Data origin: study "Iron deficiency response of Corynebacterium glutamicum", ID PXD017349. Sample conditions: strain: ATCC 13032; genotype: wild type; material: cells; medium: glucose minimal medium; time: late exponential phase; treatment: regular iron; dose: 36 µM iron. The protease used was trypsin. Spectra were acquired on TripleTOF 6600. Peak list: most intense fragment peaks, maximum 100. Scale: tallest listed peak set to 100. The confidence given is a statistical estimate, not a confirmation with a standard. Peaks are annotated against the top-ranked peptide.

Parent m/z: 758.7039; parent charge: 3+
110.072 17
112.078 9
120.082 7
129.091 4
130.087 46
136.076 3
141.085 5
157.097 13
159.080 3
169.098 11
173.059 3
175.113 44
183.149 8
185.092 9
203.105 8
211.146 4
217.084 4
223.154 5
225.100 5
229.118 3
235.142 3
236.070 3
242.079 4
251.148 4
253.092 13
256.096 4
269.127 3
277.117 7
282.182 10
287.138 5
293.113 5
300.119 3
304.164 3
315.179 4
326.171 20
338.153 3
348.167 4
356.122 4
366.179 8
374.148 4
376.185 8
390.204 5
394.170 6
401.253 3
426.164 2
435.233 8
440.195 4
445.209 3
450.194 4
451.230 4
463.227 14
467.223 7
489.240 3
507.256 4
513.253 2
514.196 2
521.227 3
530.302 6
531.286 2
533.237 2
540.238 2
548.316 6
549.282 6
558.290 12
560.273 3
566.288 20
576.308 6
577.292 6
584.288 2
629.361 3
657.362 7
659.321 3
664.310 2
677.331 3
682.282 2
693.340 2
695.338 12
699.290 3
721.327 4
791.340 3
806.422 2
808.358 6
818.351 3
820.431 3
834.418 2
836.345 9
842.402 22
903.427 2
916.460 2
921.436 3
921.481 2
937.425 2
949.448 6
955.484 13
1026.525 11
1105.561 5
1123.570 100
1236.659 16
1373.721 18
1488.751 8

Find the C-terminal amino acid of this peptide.
Arginine (R).

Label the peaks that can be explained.
110.072 immonium H, 120.082 immonium F, 136.076 immonium Y, 185.092 b2-18, 203.105 b2, 282.182 internal-LPA, 287.138 y2-17, 300.119 b3-18, 304.164 y2, 326.171 internal-PLD, 348.167 y5^2, 366.179 internal-LDH, 376.185 internal-FEV, 390.204 internal-LFE, 450.194 y3-17, 463.227 internal-PLDH, 467.223 y3, 558.290 internal-PALFE, 566.288 y4, 576.308 internal-PLDHL, 657.362 internal-PALFEV, 677.331 y5-18, 695.338 y5, 842.402 y6, 955.484 y7, 1026.525 y8, 1105.561 y9-18, 1123.570 y9, 1236.659 y10, 1373.721 y11, 1488.751 y12

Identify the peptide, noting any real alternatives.
TTDGSNPLDHLPALFEVYER
Reliability: very strong

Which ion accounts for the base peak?
Ion: y9. m/z: 1123.570. Corresponds to the last 9 residues (PALFEVYER), charge 1+.

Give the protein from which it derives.
5-methyltetrahydropteroyltriglutamate--homocysteine methyltransferase (metE, Q8NRB3), residues 175 to 194.